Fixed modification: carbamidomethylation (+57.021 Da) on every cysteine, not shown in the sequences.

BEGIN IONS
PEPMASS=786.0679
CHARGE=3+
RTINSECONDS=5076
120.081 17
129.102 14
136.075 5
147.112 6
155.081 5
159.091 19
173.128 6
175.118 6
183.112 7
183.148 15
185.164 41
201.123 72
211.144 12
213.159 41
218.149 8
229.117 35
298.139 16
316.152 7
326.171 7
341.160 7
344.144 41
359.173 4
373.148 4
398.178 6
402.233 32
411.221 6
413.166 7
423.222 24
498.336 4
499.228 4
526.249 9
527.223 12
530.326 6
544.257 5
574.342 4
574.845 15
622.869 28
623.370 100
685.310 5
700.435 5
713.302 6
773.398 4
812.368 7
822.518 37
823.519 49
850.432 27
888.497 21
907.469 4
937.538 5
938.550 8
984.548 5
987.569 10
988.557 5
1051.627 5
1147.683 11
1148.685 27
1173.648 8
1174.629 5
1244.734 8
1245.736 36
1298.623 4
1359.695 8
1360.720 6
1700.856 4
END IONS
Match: DLDLSLPGWGEWVGMGLKPSAK
Probability: 0.99
Modified residues: none
Chemical formula: C108H166N26O31S
Theoretical neutral mass: 2355.1933 Da
Mass error: -4.8 ppm
Explained intensity: 38%
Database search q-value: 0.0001
Organism: Mus musculus
Precursor neutral mass: 2355.182 Da
Order not shown by the fragments: D1-L2, L4-S5, P7-G8, G10-E11, G14-M15, G16-L17, P19-S20
Fragment ions: y1-H2O at 129.102 | y1 at 147.112 | W immonium at 159.091 | a2 at 201.123 | y2 at 218.149 | b2 at 229.117 | a3 at 316.152 | internal-PGW at 341.160 | b3 at 344.144 | internal-GMGL at 359.173 | internal-WGE at 373.148 | internal-PGWG at 398.178 | y4 at 402.233 | b5-H2O at 526.249 | internal-PGWGE at 527.223 | y5 at 530.326 | b5 at 544.257 | y7 at 700.435 | internal-PGWGEW at 713.302 | y14++ at 773.398 | y16++ at 850.432 | y9 at 888.497 | y10 at 987.569 | y11 at 1173.648 | y13 at 1359.695
Further peaks fit a co-eluting peptide: LVLPPLDPLNLPLR/2 at m/z 785.49, with y1 at 175.118 | b2 at 213.159 | y4 at 498.336 | y7 at 822.518 | y8 at 937.538 | y10 at 1147.683 | y11 at 1244.734

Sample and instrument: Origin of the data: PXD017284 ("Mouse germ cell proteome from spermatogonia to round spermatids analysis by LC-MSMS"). Species: Mus musculus. Proteins were cut into peptides with trypsin. Fragment spectra were generated by HCD and measured on Q Exactive HF.